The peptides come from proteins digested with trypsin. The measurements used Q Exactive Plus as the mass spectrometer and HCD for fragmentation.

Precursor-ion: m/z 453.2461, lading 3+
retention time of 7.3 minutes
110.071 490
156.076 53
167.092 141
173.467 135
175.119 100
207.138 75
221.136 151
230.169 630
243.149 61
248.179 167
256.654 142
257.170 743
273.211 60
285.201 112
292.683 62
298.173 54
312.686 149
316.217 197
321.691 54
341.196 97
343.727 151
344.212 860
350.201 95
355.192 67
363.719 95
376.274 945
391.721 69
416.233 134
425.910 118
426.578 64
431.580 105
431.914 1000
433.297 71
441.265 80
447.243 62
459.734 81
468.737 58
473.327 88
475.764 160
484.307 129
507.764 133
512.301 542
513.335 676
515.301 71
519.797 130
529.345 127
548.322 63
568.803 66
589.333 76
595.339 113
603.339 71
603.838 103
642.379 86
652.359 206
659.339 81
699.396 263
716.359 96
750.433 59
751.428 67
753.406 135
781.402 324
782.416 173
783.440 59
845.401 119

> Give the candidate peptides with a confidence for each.
[TMT6plex]-NPAM[Oxidation]GEHK[TMT6plex]
How sure: 0.99

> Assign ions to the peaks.
110.07 H immonium, 230.17 whole tag, 257.17 y2++, 312.69 y3-H2O++, 316.22 a1, 321.69 y3++, 341.20 y4-H2O++, 344.21 b1, 350.20 y4++, 376.27 y1, 431.91 precursor-CH4SO+++, 441.27 b2, 447.24 precursor-H2O+++, 475.76 y7-CH4SO++, 484.31 a3, 507.76 y7++, 512.30 b3, 513.34 y2, 595.34 b4-CH4SO, 642.38 y3, 652.36 b5-CH4SO, 659.34 b4, 699.40 y4, 716.36 b5, 781.40 b6-CH4SO, 845.40 b6

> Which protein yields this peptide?
glutamine--tRNA ligase (CTHT_0030930, G0S470, Chaetomium thermophilum), residues 458 to 465.

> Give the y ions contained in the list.
y1, y2, y3, y4 and y7.